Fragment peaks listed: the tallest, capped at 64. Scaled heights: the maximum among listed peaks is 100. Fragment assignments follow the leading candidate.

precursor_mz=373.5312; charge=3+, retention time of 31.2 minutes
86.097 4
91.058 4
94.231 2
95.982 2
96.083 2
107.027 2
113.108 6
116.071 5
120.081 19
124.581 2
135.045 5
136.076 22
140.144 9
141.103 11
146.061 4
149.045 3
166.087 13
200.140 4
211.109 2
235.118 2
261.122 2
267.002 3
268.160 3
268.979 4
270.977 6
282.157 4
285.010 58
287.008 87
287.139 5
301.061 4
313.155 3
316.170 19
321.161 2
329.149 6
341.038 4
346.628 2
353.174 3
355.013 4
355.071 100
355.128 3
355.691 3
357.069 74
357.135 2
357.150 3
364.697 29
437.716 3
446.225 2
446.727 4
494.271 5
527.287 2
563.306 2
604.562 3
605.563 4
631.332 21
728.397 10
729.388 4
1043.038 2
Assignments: 86.097 Imm-L/I, 120.081 Imm-F, 136.076 Imm-Y, 166.087 y1, 200.140 a2, 211.109 b2-17, 313.155 b5^2+, 316.170 y5^2+, 355.691 y6-18^2+, 364.697 y6^2+, 437.716 y7-17^2+, 446.225 y7^2+, 494.271 y4, 563.306 int(PHRTA), 631.332 y5, 728.397 y6
Proposed peptide: NLYPHRTAF
Confidence: 0.99
Other contenders: none close
Modified residues: none | Elemental formula: C52H75N15O13 | Bonds covered: 5 of 8 | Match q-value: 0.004 | From protein: Zinc finger protein 518B (ZNF518B, Q9C0D4) | Position in protein: 468-476 | Order taken from the database: N1-L2, R6-A8

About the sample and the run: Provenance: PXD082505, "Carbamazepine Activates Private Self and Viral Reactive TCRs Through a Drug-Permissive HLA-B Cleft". Species of origin: Homo sapiens. Sample conditions: strain: 721.221 B-lymphoblastoid cell line (monoallelic HLA); material: cells; genotype: HLA-B*15:02; treatment: no drug; extract: HLA class I-bound peptides (W6/32 immunoprecipitation, acid elution). The spectra come from peptides that were not subjected to protease digestion. Tandem mass spectra were obtained on Orbitrap Fusion by means of HCD fragmentation.